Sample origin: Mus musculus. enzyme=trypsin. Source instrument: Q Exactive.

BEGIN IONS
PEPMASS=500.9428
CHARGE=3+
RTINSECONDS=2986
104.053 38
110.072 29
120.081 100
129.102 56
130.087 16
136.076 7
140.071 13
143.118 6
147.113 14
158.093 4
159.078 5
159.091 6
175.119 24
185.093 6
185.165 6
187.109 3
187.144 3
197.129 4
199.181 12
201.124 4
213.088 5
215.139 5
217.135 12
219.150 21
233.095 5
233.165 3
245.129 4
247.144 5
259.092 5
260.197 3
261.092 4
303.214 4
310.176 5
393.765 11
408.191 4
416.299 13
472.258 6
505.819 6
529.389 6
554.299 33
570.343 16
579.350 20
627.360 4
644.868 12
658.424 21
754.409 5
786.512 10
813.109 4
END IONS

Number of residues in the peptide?
12 amino acid residues.

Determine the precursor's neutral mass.
The calculation (m/z − 1.00728) × 3 returns 1499.807 Da.

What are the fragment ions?
imm(M): 104.053
y1-NH3+: 158.093
y1+: 175.119
a2+: 185.093
b2+: 213.088
y2+: 303.214
y6++: 393.765
y3+: 416.299
y8-H2O++: 505.819
y4+: 529.389
y9-H2O++: 570.343
y9++: 579.350
y10++: 644.868
y5+: 658.424
y6+: 786.512

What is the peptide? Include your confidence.
(pyro)-QTMEELKELLKR
Confidence: high

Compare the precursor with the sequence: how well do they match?
+3.2 ppm, based on a calculated m/z of 500.9412.

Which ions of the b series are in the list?
b2.

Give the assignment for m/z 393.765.
The peak at m/z 393.765 comes from y6++, that is, the last 6 residues (KELLKR), charge 2+.